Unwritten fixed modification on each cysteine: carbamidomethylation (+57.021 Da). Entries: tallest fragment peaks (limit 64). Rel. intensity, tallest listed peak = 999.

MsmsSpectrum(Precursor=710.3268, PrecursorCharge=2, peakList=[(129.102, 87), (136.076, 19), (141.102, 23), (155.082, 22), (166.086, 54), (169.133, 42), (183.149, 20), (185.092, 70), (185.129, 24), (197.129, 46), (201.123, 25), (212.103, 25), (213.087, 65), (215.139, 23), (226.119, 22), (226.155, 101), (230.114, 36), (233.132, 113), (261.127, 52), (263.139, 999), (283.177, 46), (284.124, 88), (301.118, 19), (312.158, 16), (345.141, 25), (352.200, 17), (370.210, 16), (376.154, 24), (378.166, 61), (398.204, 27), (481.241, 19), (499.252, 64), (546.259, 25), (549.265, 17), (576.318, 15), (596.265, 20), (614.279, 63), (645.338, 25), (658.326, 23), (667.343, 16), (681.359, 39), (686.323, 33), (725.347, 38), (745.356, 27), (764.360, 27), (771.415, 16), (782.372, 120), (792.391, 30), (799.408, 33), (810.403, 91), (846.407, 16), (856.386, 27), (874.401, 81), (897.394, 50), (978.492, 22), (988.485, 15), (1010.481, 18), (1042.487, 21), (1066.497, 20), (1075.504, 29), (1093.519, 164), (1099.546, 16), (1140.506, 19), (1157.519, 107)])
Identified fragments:
166.086 → y1
263.139 → y2
378.166 → y3
546.259 → y5
261.127 → b2
376.154 → b3
658.326 → b6
745.356 → b7
874.401 → b8
1042.487 → b10
1157.519 → b11
197.129 → b2-CH4SO
312.158 → b3-CH4SO
681.359 → b7-CH4SO
810.403 → b8-CH4SO
856.386 → b8-H2O
978.492 → b10-CH4SO
1093.519 → b11-CH4SO
233.132 → a2
846.407 → a8
155.082 → int GP
185.092 → int DP-CO
213.087 → int DP
226.155 → int PK
283.177 → int GPK
284.124 → int PAD
370.210 → int GPKS
398.204 → int DGPK
Top hit: M[+15.9949]LDGPKSEPADPF - confident
PTMs: oxidation on M1
Chemical formula: C62H94N14O22S
Calculated monoisotopic mass: 1418.6388 Da
Protein match: Guanyl-specific ribonuclease pgl-1 (pgl-1, Q9TZQ3)
Residues: 208-220
Measured neutral mass: 1418.639 Da
Order not shown by the fragments: M1-L2, G4-K6, P9-A10

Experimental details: Sampled organism(s): Caenorhabditis elegans. Sample details: strain: syp-4::ha(ie29); gfp::cosa-1(meIs8); genotype: HA-tagged SYP-4, GFP-tagged COSA-1; material: meiotic nuclei from germline; time: young adult (48 hours after L1); medium: peptone-enriched nematode growth medium with E. coli OP50; treatment: bait: anti-HA antibody (SYP-4::HA); extract: anti-HA immunoprecipitation, in-gel digestion. Proteolytic enzyme: chymotrypsin.